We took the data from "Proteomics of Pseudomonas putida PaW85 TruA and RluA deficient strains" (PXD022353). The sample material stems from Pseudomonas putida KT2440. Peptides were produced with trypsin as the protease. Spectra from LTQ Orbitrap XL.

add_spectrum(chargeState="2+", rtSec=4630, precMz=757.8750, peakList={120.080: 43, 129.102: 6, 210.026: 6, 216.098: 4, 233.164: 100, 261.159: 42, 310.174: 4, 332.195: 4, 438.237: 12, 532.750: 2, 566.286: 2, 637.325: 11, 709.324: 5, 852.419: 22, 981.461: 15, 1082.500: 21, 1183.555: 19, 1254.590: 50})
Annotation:
- y2, 310.174
- y4, 438.237
- y5, 566.286
- y6, 637.325
- y8, 852.419
- y9, 981.461
- y10, 1082.500
- y11, 1183.555
- y12, 1254.590
- b2, 261.159
- b3, 332.195
- y1-H2O, 129.102
- y10-H2O^2, 532.750
- a2, 233.164
- int. SQ, 216.098
- Imm-F, 120.080
Leading candidate: FIATTESQAQGAYK, very strong, 99%
Modifications: none | Chemical formula: C67H103N17O23 | Monoisotopic mass: 1513.7413 Da | Explained intensity: 97% | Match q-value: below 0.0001 | Protein's organism: Pseudomonas putida | Residues the ladder does not order: F1-I2, S7-Q8, G11-A12, Y13-K14